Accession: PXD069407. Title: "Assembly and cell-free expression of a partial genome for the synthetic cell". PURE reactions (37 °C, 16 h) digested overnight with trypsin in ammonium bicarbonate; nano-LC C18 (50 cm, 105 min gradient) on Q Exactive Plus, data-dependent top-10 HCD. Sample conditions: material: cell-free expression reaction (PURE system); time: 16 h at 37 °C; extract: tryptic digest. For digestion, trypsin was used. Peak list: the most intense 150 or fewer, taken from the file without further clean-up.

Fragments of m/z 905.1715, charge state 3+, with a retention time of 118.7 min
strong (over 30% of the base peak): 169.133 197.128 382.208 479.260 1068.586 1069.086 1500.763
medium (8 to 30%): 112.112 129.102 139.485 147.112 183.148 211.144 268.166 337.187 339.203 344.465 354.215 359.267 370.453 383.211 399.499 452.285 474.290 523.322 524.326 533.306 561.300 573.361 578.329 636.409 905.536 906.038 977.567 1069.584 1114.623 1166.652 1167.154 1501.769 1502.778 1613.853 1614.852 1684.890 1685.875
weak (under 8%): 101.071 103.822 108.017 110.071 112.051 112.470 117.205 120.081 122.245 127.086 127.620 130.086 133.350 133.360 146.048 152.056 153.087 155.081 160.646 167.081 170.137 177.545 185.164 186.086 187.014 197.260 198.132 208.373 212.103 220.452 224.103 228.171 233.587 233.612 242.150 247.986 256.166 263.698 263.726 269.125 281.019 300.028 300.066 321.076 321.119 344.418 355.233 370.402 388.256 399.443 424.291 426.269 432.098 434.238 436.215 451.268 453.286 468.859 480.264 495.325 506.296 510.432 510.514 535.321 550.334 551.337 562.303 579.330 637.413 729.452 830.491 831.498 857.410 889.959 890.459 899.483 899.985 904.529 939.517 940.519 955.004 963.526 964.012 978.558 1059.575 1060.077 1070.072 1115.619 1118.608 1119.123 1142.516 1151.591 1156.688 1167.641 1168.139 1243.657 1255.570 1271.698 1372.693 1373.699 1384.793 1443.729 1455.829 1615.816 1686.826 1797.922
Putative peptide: [Delta:H(2)C(2)]-LGANPVPLQLAIGAEEHFTGVVDLVK (confidence 90%)
PTMs: an acetaldehyde adduct on the N-terminus
Calculated mass: 2712.4851 Da
Error: +2.8 ppm
Explained intensity: 68%
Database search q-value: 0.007
Protein: Elongation factor G (fusA, P0A6N0)
Protein positions: 162-187
Measured neutral mass: 2712.493 Da
Stretches of unproven order: L1-G2, P7-L8, G20-V21, L24-V25
Peak identities:
- imm Q, 101.071
- imm H, 110.071
- a1, 112.112
- imm F, 120.081
- y1-H2O, 129.102
- y1-NH3, 130.086
- y1, 147.112
- a2, 169.133
- a2 M+1, 170.137
- int PL-CO, 183.148
- int AN, 186.086
- b2, 197.128
- b2 M+1, 198.132
- int PL, 211.144
- int NP, 212.103
- y2-H2O, 228.171
- int LQ, 242.150
- int GVV, 256.166
- b3, 268.166
- int PLQ, 339.203
- a4, 354.215
- int LQL, 355.233
- y3, 359.267
- b4, 382.208
- b4 M+1, 383.211
- int LQLA, 426.269
- a5, 451.268
- int PLQL, 452.285
- int PLQL M+1, 453.286
- y4, 474.290
- b5, 479.260
- b5 M+1, 480.264
- int PLQLA, 523.322
- int PLQLA M+1, 524.326
- int PVPLQ, 535.321
- a6, 550.334
- a6 M+1, 551.337
- b6-NH3, 561.300
- b6-NH3 M+1, 562.303
- y5, 573.361
- b6, 578.329
- b6 M+1, 579.330
- int PLQLAI, 636.409
- int PLQLAI M+1, 637.413
- y7, 729.452
- y8, 830.491
- y8 M+1, 831.498
- y17++, 899.483
- y17++ M+1, 899.985
- y18-NH3++, 955.004
- y18++, 963.526
- y9, 977.567
- y20-H2O++, 1059.575
- y20-H2O++ M+1, 1060.077
- y20++, 1068.586
- y20++ M+1, 1069.086
- y20++ M+2, 1069.584
- y10, 1114.623
- y10 M+1, 1115.619
- y22++, 1166.652
- y22++ M+1, 1167.154
- y11, 1243.657
- y12, 1372.693
- y12 M+1, 1373.699
- y13, 1443.729
- y14, 1500.763
- y14 M+1, 1501.769
- y14 M+2, 1502.778
- y15, 1613.853
- y15 M+1, 1614.852
- y16, 1684.890